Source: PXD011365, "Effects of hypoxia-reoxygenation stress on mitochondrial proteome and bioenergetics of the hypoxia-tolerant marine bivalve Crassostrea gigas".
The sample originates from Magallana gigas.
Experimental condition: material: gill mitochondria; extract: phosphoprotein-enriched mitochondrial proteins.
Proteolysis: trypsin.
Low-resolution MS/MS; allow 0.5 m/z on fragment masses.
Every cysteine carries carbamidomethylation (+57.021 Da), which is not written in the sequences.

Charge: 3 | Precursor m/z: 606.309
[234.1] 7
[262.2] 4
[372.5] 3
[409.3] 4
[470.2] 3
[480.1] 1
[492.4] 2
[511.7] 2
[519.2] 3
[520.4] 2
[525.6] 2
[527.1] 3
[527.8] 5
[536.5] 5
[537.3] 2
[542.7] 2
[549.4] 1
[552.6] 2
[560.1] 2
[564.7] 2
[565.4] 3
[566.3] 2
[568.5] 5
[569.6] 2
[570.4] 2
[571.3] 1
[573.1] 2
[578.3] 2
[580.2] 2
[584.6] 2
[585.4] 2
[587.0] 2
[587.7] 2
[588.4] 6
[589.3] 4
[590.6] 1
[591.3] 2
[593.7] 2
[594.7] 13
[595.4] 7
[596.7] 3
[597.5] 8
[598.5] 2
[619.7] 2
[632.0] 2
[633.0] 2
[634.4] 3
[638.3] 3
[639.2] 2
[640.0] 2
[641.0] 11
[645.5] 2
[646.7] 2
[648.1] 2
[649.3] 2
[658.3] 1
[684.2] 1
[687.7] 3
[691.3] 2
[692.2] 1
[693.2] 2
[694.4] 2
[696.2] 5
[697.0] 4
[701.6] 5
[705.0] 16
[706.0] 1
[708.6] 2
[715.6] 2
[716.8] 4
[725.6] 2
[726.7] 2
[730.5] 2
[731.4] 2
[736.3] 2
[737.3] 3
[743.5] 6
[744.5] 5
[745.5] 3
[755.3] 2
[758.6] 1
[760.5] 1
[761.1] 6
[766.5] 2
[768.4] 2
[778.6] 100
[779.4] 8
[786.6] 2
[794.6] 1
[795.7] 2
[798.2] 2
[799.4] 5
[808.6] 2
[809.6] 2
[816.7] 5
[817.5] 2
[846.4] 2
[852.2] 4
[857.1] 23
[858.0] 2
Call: NFFQGSLVDIEYEKK, confident
Theoretical neutral mass: 1815.9043 Da
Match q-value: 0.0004
Marked peaks: 641.0: y11 2+, 705.0: y12 2+, 778.6: y13 2+, 262.2: b2, 409.3: b3, 537.3: b4